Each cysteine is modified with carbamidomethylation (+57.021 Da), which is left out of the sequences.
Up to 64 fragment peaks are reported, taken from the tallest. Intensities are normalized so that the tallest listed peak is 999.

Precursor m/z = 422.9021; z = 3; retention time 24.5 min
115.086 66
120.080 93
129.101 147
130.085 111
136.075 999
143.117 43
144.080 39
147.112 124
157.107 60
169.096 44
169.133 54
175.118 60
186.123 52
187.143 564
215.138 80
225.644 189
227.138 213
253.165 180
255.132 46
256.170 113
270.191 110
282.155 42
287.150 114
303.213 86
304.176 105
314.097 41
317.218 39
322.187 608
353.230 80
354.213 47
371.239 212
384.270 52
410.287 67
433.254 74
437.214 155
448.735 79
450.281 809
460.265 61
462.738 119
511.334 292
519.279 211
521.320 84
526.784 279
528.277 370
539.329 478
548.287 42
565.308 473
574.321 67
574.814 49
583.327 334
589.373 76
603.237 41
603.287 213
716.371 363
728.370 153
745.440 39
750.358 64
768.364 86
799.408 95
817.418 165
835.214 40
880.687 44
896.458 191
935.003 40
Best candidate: TLRPAYDFRK, very strong
Mods: none
Precursor mass error: -2.8 ppm
Matched intensity: 65%
Cleavages seen: 9 of 9
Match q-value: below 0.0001
Protein's organism: Flavobacterium johnsoniae
Precursor neutral mass: 1265.684 Da
Fragment matches:
115.086 66 ?
120.080 93 imm F
129.101 147 y1-H2O
130.085 111 y1-NH3
136.075 999 imm Y
143.117 43 ?
144.080 39 ?
147.112 124 y1
157.107 60 ?
169.096 44 PA internal
169.133 54 ?
175.118 60 ?
186.123 52 b3^2+
187.143 564 a2
215.138 80 b2
225.644 189 y3^2+
227.138 213 ?
253.165 180 ?
255.132 46 ?
256.170 113 ?
270.191 110 LR internal
282.155 42 ?
287.150 114 ?
303.213 86 y2
304.176 105 FR internal
314.097 41 ?
317.218 39 ?
322.187 608 ?
353.230 80 b3-H2O
354.213 47 b3-NH3
371.239 212 b3
384.270 52 ?
410.287 67 ?
433.254 74 y3-NH3
437.214 155 ?
448.735 79 y7^2+
450.281 809 y3
460.265 61 ?
462.738 119 ?
511.334 292 a5
519.279 211 ?
521.320 84 b5-H2O
526.784 279 y8^2+
528.277 370 ?
539.329 478 b5
548.287 42 y4-NH3
565.308 473 y4
574.321 67 y9-H2O^2+
574.814 49 y9-NH3^2+
583.327 334 y9^2+
589.373 76 ?
603.237 41 ?
603.287 213 ?
716.371 363 ?
728.370 153 y5
745.440 39 ?
750.358 64 PAYDFR internal
768.364 86 ?
799.408 95 y6
817.418 165 b7
835.214 40 ?
880.687 44 ?
896.458 191 y7
935.003 40 ?

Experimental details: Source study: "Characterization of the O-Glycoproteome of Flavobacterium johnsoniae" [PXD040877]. Source species: Flavobacterium johnsoniae UW101. The sample: strain: UW101; extract: SDS-PAGE gel bands, trypsin digest. The proteins underwent trypsin digestion. Run on Orbitrap Fusion Lumos.